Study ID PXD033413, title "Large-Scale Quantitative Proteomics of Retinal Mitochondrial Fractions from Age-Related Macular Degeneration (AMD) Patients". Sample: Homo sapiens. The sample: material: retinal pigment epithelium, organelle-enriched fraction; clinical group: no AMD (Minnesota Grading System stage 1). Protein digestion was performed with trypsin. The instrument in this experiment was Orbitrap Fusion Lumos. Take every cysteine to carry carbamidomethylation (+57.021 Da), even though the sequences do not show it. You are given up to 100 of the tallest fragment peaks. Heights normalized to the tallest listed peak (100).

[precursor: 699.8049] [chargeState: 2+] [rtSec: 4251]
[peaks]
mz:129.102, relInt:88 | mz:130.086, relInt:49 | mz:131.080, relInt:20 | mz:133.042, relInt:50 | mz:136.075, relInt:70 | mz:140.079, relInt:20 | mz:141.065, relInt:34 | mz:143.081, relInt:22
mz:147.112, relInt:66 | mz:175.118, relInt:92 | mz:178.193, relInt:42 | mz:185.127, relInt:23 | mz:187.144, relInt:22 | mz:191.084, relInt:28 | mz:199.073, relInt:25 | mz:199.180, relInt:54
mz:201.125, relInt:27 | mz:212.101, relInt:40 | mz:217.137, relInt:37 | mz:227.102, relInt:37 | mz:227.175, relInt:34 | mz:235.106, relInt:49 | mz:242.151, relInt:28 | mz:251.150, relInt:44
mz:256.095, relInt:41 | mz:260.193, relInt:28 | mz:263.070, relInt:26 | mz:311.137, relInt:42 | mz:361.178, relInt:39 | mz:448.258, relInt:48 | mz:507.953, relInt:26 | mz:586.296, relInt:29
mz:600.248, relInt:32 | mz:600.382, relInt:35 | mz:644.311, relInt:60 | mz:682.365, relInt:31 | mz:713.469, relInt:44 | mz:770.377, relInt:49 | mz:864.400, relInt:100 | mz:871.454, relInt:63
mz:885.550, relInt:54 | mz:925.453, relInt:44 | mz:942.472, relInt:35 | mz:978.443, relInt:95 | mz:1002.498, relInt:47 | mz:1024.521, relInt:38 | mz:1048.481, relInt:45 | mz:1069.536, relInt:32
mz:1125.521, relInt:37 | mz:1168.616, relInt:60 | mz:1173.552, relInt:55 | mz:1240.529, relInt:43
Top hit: GTDFNYGPWADR (confident, 99%)
Matched intensity: 28% | Cleavages seen: 7 of 11 | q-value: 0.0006 | Measured neutral mass: 1397.595 Da
Peak identities: [(131.080, "a2"), (136.075, "Imm-Y"), (141.065, "b2-H2O"), (175.118, "y1"), (256.095, "b3-H2O"), (361.178, "y3"), (644.311, "y5"), (864.400, "y7"), (978.443, "y8"), (1125.521, "y9"), (1240.529, "y10")]